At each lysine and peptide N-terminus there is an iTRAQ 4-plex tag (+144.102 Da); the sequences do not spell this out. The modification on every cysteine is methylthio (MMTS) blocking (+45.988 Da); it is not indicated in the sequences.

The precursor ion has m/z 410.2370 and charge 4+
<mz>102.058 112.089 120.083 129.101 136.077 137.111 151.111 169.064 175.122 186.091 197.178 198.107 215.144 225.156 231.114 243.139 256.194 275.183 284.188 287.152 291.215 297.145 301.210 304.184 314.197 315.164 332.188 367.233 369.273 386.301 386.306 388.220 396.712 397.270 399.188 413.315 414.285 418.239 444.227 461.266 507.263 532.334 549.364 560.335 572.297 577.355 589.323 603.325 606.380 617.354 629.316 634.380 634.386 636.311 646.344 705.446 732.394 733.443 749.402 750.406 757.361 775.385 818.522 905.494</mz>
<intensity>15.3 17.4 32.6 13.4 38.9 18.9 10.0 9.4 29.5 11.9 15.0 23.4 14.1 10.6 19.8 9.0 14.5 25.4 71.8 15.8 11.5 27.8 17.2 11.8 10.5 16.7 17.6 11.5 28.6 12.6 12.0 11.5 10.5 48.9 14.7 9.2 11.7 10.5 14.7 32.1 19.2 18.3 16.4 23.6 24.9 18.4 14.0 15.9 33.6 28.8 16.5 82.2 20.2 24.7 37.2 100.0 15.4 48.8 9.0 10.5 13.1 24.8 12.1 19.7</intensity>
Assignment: RIYGVLEGQFRR
Probability: 99%
Mods: only the fixed ones; Elemental formula: C71[13C]3H120N23[15N]O18; Calculated monoisotopic mass: 1636.9283 Da; Mass error: -5.8 ppm; Intensity explained: 42%; Cleavages seen: 7 of 11; Taxon: Acidithiobacillus ferrooxidans
Explained peaks: imm F = 120.083, imm Y = 136.077, b1^2+ = 151.111, y1 = 175.122, b1 = 301.210, y2-17 = 314.197, y5^2+ = 332.188, b5^2+ = 367.233, a2 = 386.301, y6^2+ = 396.712, b2-17 = 397.270, y3-17 = 461.266, a3 = 549.364, b3-17 = 560.335, b3 = 577.355, y4-17 = 589.323, b4-17 = 617.354, b4 = 634.380, y5-17 = 646.344, b5 = 733.443, y6-17 = 775.385, y7 = 905.494

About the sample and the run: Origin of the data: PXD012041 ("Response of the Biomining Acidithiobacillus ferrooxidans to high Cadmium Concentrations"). Species: Acidithiobacillus ferrooxidans ATCC 53993. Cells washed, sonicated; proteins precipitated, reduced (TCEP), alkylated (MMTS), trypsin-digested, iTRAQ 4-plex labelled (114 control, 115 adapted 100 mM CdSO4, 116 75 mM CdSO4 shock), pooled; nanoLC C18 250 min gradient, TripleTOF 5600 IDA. The sample: strain: ATCC 53993; material: cells; itraq mix: control (114), adapted to 100 mM CdSO4 (115), 60 min shock in 75 mM CdSO4 (116). The protease used was trypsin. Instrument | TripleTOF 5600.